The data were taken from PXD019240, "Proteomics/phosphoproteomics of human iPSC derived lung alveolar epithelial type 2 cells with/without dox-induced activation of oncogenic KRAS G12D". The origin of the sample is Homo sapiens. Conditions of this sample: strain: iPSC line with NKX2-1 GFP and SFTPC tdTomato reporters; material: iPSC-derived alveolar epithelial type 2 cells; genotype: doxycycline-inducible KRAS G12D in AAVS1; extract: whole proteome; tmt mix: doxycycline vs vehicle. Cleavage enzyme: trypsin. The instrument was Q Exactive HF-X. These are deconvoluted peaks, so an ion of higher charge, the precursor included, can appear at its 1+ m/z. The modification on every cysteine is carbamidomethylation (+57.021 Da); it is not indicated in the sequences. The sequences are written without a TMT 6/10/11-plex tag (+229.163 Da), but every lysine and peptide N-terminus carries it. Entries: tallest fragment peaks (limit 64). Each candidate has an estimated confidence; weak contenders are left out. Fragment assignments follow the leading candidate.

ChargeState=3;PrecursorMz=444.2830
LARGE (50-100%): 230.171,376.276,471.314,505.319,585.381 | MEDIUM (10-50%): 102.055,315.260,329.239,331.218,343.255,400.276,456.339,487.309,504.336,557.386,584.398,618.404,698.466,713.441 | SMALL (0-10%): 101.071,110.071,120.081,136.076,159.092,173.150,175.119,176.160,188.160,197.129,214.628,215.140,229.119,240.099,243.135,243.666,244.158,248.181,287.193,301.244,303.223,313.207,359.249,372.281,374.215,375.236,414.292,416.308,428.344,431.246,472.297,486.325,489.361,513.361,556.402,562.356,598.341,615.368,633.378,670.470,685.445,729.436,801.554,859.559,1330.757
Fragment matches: 376.276 y1, 230.171 tag ion, 585.381 b3, 343.255 b1, 102.055 imm E, 487.309 y2-NH3, 456.339 b2, 504.336 y2, 315.260 a1, 698.466 b4, 557.386 a3, 244.158 y2-NH3++, 615.368 y3-H2O, 633.378 y3, 428.344 a2, 101.071 imm Q, 729.436 y4-NH3, 359.249 y1-NH3, 670.470 a4, 486.325 y2-H2O
First choice: IIELEQK
ID confidence: 50%
Other contenders: VAALEIEK - 35%; LQLELEK - 5%